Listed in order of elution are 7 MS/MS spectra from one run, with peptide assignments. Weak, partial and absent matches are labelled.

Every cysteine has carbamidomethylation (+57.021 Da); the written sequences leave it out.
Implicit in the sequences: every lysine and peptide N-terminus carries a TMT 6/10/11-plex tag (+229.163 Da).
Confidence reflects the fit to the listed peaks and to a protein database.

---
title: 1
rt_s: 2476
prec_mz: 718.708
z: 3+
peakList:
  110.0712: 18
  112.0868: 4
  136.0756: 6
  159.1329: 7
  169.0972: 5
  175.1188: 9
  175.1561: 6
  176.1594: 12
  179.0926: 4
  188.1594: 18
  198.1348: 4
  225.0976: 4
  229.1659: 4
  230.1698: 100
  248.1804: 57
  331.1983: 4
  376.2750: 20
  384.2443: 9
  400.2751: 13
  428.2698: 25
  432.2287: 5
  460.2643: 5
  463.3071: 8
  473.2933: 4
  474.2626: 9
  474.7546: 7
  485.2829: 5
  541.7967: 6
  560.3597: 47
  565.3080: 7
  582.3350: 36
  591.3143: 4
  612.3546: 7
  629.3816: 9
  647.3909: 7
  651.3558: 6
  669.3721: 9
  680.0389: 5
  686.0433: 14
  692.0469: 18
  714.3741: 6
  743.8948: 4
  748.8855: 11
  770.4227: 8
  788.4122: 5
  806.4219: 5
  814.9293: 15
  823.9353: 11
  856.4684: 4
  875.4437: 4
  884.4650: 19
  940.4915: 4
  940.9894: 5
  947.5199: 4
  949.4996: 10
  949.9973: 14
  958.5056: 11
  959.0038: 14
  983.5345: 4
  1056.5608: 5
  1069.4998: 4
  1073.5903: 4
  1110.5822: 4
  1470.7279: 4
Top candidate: PTPSGTNVGSSGRS[Phospho]PSK
Assignment confidence: fair
Alternatives: PTPSGTNVGSS[Phospho]GRSPSK (speculative); PTPSGTNVGS[Phospho]SGRSPSK (speculative)
Fragment ions (best match):
immonium R-NH3	112.0868
whole tag	230.1698
y1	376.2750
a2	400.2751
b2	428.2698
y2	463.3071
y3	560.3597
b4	612.3546
y4-H3PO4	629.3816
b5	669.3721
precursor-H3PO4^3	686.0433
b13^2	714.3741
b14-H3PO4^2	748.8855
b6	770.4227
y15-H3PO4^2	814.9293
a7	856.4684
b7	884.4650
b8	983.5345
y9-H3PO4	1073.5903

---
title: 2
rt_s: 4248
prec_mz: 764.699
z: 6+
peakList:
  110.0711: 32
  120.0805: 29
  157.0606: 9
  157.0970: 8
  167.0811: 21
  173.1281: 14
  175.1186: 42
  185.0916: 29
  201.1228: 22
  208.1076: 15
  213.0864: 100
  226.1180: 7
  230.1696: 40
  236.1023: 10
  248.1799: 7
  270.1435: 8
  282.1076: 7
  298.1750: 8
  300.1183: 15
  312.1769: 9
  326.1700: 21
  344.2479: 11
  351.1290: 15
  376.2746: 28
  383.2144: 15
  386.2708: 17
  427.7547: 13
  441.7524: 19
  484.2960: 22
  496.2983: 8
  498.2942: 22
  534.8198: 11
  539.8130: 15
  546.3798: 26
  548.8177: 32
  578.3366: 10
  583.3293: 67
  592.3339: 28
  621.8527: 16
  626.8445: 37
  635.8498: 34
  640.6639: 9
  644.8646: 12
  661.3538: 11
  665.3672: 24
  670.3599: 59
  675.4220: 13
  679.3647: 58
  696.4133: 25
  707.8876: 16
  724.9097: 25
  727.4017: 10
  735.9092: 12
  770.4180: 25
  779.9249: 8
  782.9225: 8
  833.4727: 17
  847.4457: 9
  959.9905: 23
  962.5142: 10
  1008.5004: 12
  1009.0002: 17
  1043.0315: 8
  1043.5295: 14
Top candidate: RPPSQSLTSSSLSSPDIFDS[Phospho]PS[Phospho]PEEDKEEHISLAHR with an M+2 precursor
Assignment confidence: speculative
Alternatives: RPPSQSLTSSSLS[Phospho]SPDIFDSPS[Phospho]PEEDKEEHISLAHR with an M+2 precursor (speculative); RPPSQSLTSSSLSS[Phospho]PDIFDSPS[Phospho]PEEDKEEHISLAHR with an M+2 precursor (speculative); RPPSQSLTSSS[Phospho]LSSPDIFDSPS[Phospho]PEEDKEEHISLAHR with an M+2 precursor (speculative)
Fragment ions (best match):
immonium H	110.0711
immonium F	120.0805
PS-CO internal	157.0970
PS-H2O internal	167.0811
SL-CO internal	173.1281
y1	175.1186
PS internal	185.0916
SL internal	201.1228
PD internal	213.0864
whole tag	230.1696
SPD-H2O internal	282.1076
SPD internal	300.1183
y2	312.1769
PDI internal	326.1700
y3	383.2144
b1	386.2708
b6^2	441.7524
y4	496.2983
b7^2	498.2942
b8-H2O^2	539.8130
b8^2	548.8177
y5	583.3293
b9^2	592.3339
b10-H2O^2	626.8445
b10^2	635.8498
b11-H2O^2	670.3599
b11^2	679.3647
y6	696.4133
y10^2	724.9097
b12^2	735.9092
b13-H2O^2	770.4180
y7	833.4727
y14^2	959.9905
y8	962.5142
y16-H3PO4^2	1043.0315
y16-H3PO4^2 iso1	1043.5295

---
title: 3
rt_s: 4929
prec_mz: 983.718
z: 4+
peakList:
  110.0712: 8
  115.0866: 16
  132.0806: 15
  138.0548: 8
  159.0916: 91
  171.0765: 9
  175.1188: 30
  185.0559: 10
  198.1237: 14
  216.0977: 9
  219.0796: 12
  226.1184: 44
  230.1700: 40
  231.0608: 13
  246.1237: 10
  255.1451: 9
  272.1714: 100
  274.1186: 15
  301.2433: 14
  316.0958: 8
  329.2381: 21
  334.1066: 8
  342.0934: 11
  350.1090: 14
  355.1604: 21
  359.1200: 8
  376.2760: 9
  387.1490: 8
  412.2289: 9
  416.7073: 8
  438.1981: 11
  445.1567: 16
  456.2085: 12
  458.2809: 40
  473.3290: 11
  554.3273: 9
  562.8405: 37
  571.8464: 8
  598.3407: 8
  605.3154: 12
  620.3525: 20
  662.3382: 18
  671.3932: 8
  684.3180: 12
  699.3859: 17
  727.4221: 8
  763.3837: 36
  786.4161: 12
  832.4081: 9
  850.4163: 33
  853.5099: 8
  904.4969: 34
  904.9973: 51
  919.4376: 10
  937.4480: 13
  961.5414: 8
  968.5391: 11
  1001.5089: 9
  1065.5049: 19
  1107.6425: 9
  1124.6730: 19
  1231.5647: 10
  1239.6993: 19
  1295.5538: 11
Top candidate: VEM[Oxidation]GTSSQNDVDMSWIPQETLNQINKAS[Phospho]PR with an M+2 precursor
Assignment confidence: fair
Alternatives: VEM[Oxidation]GTSSQN[Deamidated]DVDMS[Phospho]WIPQETLNQINKASPR with an M+1 precursor (speculative)
Fragment ions (best match):
immonium W	159.0916
y1	175.1188
PQ-CO internal	198.1237
SQ internal	216.0977
MS internal	219.0796
PQ internal	226.1184
whole tag	230.1700
SW-CO internal	246.1237
y2-NH3	255.1451
y2	272.1714
SW internal	274.1186
a1	301.2433
EM[Oxidation]G-H2O internal	316.0958
b1	329.2381
EM[Oxidation]G internal	334.1066
PQE internal	355.1604
y4-H3PO4	412.2289
PQET internal	456.2085
b2	458.2809
y8-H3PO4^2	562.8405
b4-CH4SO	598.3407
b3	605.3154
b4	662.3382
b5-CH4SO	699.3859
b5	763.3837
b6-CH4SO	786.4161
b6-H2O	832.4081
b6	850.4163
b7-H2O	919.4376
b7	937.4480
b8-CH4SO	1001.5089
b8	1065.5049
y8-H3PO4	1124.6730

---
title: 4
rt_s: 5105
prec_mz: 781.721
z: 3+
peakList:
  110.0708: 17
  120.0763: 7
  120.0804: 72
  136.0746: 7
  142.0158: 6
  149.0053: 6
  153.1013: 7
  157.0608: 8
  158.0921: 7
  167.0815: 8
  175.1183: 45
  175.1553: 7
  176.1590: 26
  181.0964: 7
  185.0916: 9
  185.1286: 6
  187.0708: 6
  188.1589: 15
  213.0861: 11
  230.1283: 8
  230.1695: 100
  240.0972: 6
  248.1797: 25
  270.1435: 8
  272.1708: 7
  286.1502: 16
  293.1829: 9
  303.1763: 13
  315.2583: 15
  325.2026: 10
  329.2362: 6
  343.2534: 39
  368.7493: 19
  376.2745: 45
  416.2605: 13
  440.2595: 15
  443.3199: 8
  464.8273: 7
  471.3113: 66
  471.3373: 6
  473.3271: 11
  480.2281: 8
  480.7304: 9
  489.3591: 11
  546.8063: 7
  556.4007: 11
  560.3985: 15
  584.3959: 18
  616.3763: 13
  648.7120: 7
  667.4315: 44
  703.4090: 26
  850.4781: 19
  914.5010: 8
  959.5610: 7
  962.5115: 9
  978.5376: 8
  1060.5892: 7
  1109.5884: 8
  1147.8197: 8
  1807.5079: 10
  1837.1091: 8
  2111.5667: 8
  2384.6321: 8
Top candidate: LQIT[Phospho]PDSN[Deamidated]GEQFSSLIQR
Assignment confidence: tentative
Alternatives: LQIT[Phospho]PDSNGEQFSSLIQR with an M+1 precursor (speculative)
Fragment ions (best match):
immonium F	120.0804
y1-NH3	158.0921
y1	175.1183
PD-CO internal	185.0916
GE internal	187.0708
PD internal	213.0861
whole tag	230.1695
y2-NH3	286.1502
y2	303.1763
a1	315.2583
b1	343.2534
y3	416.2605
a2	443.3199
b2	471.3113
a3	556.4007
b3	584.3959
y5	616.3763
b4-H3PO4	667.4315
y6	703.4090
y7	850.4781
y8	978.5376

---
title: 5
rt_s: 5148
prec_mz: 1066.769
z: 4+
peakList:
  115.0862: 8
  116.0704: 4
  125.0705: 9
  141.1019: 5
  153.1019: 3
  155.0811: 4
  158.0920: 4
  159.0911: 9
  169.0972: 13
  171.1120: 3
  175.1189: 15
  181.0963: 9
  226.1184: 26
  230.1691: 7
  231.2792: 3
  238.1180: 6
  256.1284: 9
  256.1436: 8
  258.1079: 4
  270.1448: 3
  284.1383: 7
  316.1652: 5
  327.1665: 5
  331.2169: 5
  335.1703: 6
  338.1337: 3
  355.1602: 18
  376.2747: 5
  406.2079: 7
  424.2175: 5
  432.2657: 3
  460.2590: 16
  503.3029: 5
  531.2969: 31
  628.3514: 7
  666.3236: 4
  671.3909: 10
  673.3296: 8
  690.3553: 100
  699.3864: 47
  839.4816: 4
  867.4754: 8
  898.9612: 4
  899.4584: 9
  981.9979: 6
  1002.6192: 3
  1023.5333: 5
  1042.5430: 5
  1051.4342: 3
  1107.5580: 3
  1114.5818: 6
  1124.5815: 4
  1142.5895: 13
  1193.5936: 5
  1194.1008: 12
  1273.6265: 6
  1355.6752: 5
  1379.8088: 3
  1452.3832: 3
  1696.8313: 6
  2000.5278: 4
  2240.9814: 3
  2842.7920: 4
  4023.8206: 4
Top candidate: TEAPAPASSTPQEPWPGPTAPS[Phospho]PTSRPPWAVDPAFAER with an M+1 precursor
Assignment confidence: good
Explained intensity: 81%
Fragment ions:
AP-CO internal	141.1019
PG internal	155.0811
y1-NH3	158.0920
immonium W	159.0911
AP internal	169.0972
AV internal	171.1120
y1	175.1189
PQ internal	226.1184
whole tag	230.1691
PAS-H2O internal	238.1180
PAS internal	256.1284
PW-CO internal	256.1436
QE internal	258.1079
PTA internal	270.1448
PW internal	284.1383
PAF internal	316.1652
TPQ internal	327.1665
b1	331.2169
PQE internal	355.1602
PAPAS internal	424.2175
a2	432.2657
b2	460.2590
a3	503.3029
b3	531.2969
b4	628.3514
PPWAVD internal	666.3236
a5	671.3909
y6-NH3	673.3296
y6	690.3553
b5	699.3864
a7	839.4816
b7	867.4754
y16^2	898.9612
y16^2 iso1	899.4584
y18-H3PO4^2	981.9979
b9-H2O	1023.5333
b10-H2O	1124.5815
b10	1142.5895
y23-H3PO4^2	1193.5936
y23-H3PO4^2 iso1	1194.1008
y12	1355.6752

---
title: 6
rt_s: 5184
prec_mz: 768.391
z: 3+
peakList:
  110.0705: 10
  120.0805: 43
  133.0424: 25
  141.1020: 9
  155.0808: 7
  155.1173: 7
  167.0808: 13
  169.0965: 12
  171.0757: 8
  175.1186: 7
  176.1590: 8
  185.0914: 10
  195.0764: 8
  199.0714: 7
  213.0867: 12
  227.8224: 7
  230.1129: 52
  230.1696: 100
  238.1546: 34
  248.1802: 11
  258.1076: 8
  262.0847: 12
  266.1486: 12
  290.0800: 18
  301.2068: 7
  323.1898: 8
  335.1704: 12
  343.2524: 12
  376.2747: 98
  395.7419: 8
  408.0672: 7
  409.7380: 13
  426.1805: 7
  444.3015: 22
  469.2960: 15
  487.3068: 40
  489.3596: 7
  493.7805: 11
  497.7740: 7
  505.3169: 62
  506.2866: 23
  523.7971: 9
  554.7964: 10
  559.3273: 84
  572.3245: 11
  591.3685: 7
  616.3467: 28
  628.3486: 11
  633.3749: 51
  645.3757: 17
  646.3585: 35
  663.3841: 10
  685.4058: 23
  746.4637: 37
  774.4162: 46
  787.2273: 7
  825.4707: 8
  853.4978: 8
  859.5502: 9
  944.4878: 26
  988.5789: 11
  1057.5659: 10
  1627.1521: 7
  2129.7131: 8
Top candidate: LTN[Deamidated]SQT[Phospho]SLCEILQEK
Assignment confidence: good
Explained intensity: 63%
Fragment ions:
immonium C(cam)	133.0424
QE-CO internal	230.1129
whole tag	230.1696
QE internal	258.1076
CE-CO internal	262.0847
CE internal	290.0800
b1	343.2524
y1	376.2747
b2	444.3015
y2-H2O	487.3068
y2	505.3169
b3	559.3273
y3-NH3	616.3467
b4-H2O	628.3486
y3	633.3749
b4	646.3585
y4	746.4637
b5	774.4162
y5	859.5502
b7-H3PO4	944.4878
y6	988.5789
b8-H3PO4	1057.5659

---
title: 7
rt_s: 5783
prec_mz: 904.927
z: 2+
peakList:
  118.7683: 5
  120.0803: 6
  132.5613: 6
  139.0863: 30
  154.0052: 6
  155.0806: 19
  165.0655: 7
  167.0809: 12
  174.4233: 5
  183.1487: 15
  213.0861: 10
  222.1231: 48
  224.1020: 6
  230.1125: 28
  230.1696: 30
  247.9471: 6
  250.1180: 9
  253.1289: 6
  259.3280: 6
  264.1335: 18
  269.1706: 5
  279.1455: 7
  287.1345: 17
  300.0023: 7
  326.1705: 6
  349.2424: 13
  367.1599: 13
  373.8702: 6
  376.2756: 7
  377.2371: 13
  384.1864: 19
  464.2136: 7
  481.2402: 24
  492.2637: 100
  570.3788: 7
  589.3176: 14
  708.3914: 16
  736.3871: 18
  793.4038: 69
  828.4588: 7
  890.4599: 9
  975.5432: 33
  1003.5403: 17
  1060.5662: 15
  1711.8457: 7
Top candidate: FDPFGPIGTS[Phospho]PPGPN
Assignment confidence: good
Explained intensity: 67%
Cleavage: one end was not made by the enzyme
Fragment ions:
immonium F	120.0803
GP internal	155.0806
y2-NH3	213.0861
y2	230.1125
whole tag	230.1696
y3	287.1345
a1	349.2424
y4-NH3	367.1599
b1	377.2371
y4	384.1864
y5-NH3	464.2136
y5	481.2402
b2	492.2637
b3	589.3176
a4	708.3914
b4	736.3871
b5	793.4038
b6	890.4599
a7	975.5432
b7	1003.5403
b8	1060.5662

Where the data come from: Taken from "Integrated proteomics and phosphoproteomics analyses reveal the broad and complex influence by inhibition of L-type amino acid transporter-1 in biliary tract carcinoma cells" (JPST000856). The sample analysed here came from Homo sapiens. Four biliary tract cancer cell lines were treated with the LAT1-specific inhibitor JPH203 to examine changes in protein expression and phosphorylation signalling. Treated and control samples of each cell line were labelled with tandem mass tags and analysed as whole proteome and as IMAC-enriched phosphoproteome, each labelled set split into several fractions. Conditions of this sample: strain: KKU-100; material: biliary tract cancer cells; extract: IMAC phosphopeptide enrichment. Enzyme used for proteolysis: trypsin. Acquired on Q Exactive.